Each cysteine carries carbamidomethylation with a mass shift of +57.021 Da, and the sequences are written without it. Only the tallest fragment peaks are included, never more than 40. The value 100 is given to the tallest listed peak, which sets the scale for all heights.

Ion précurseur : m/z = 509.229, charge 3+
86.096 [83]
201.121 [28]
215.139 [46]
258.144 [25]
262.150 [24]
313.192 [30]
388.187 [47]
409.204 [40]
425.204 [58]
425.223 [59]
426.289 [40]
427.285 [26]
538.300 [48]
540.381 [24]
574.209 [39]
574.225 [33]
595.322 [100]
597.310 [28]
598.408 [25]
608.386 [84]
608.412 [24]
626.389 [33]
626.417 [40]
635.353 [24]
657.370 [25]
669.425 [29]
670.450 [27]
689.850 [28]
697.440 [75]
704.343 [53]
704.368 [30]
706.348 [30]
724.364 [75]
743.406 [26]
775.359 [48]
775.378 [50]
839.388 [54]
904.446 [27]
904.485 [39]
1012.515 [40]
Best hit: NGSEADIDEGLYSR
Match confidence: probable, 90%
PTMs: none; Chemical formula: C62H96N18O27; Calculated monoisotopic mass: 1524.6692 Da; Intensity explained: 27%; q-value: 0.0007; Precursor neutral mass: 1524.665 Da
Fragment assignments:
86.096 [83] = Imm-L/I
201.121 [28] = n/a
215.139 [46] = n/a
258.144 [25] = n/a
262.150 [24] = y2
313.192 [30] = n/a
388.187 [47] = n/a
409.204 [40] = n/a
425.204 [58] = n/a
425.223 [59] = n/a
426.289 [40] = n/a
427.285 [26] = n/a
538.300 [48] = y4
540.381 [24] = n/a
574.209 [39] = b6
574.225 [33] = n/a
595.322 [100] = y5
597.310 [28] = n/a
598.408 [25] = n/a
608.386 [84] = n/a
608.412 [24] = n/a
626.389 [33] = n/a
626.417 [40] = n/a
635.353 [24] = n/a
657.370 [25] = n/a
669.425 [29] = n/a
670.450 [27] = n/a
689.850 [28] = n/a
697.440 [75] = n/a
704.343 [53] = n/a
704.368 [30] = n/a
706.348 [30] = y6-H2O
724.364 [75] = y6
743.406 [26] = n/a
775.359 [48] = n/a
775.378 [50] = n/a
839.388 [54] = y7
904.446 [27] = n/a
904.485 [39] = n/a
1012.515 [40] = n/a

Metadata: In terms of species, the sample is from Homo sapiens. Enzyme: trypsin. These spectra were measured on TripleTOF 5600.